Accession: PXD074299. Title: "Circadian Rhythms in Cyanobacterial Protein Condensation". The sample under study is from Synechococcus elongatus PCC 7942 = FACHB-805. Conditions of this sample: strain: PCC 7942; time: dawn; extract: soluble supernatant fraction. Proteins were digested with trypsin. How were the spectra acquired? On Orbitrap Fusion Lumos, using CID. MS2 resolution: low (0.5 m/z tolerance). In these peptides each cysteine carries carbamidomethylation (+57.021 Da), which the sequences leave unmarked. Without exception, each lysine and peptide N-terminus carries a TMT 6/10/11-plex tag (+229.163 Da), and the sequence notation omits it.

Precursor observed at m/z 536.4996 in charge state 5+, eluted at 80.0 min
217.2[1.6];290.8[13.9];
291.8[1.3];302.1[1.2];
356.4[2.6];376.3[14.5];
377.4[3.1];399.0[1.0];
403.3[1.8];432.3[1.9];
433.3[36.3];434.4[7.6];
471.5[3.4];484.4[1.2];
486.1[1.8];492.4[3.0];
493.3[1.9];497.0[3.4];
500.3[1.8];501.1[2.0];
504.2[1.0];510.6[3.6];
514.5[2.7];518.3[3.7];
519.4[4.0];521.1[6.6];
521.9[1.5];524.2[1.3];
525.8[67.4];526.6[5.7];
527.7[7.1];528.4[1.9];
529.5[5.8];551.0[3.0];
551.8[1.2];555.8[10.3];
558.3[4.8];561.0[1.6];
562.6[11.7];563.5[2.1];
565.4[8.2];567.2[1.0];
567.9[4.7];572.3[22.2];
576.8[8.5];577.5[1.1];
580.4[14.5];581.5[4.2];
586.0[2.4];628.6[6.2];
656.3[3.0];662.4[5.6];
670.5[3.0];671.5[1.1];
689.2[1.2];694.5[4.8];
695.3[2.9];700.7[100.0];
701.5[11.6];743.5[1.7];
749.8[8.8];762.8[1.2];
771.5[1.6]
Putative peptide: RDVLIDLLSHHPEQTDFGK
Certainty: 99%
Mods: only the fixed ones; Precursor mass error: +0.8 ppm; Share of listed intensity explained: 48%; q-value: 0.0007; Protein: Glucose-1-phosphate adenylyltransferase (glgC, Q31QN4); Position in protein: 218-236; Taxon: Synechococcus elongatus; Measured neutral mass: 2677.462 Da; Residues whose order the peaks leave open: R1-D16
Peak assignments: b16+++ (700.7) | y2+ (433.3) | a3+ (572.3) | y1+ (376.3) | y3+ (580.4) | y3++ (290.8) | b17+++ (749.8) | y2+ 13C (434.4) | y3+ 13C (581.5) | y1+ 13C (377.4)